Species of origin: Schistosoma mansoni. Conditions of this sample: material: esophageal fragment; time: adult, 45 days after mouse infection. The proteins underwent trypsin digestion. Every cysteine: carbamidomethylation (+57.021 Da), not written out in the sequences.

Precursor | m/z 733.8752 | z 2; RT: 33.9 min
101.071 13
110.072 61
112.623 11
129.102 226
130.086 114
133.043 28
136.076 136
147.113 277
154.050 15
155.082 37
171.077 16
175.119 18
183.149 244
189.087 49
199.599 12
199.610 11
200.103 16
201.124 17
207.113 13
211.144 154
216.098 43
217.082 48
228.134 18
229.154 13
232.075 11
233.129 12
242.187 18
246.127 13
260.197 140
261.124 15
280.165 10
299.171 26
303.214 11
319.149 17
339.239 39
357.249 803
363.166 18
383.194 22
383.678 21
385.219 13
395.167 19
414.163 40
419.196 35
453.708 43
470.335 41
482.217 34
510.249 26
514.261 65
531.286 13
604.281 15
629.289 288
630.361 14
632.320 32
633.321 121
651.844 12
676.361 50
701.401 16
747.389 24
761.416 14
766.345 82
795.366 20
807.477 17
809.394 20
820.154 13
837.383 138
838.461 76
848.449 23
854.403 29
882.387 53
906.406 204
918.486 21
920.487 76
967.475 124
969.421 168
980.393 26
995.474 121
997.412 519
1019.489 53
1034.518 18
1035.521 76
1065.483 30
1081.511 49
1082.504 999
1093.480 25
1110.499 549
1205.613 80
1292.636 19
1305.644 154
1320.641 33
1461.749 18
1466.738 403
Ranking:
- DLREDHACIPLK	confident, 99%
Modifications: only the fixed ones; Error: +0.7 ppm; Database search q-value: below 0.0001; Organism: Schistosoma mansoni
Labelled peaks: H immonium (110.072), y1-H2O+ (129.102), y1-NH3+ (130.086), C(cam) immonium (133.043), y1+ (147.113), int(IP-CO) (183.149), a2+ (201.124), int(IP) (211.144), int(AC) (232.075), y2-H2O+ (242.187), y2+ (260.197), y3-H2O+ (339.239), y3+ (357.249), b6++ (383.678), b3+ (385.219), b7++ (419.196), y4+ (470.335), int(HACI) (482.217), b4+ (514.261), b10++ (604.281), b5+ (629.289), y5+ (630.361), y11++ (676.361), y6+ (701.401), b6+ (766.345), a7+ (809.394), b7+ (837.383), y7+ (838.461), a8+ (969.421), b8-NH3+ (980.393), b8+ (997.412), a9+ (1082.504), b9-NH3+ (1093.480), b9+ (1110.499), a11+ (1292.636), b11+ (1320.641), p+ (1466.738)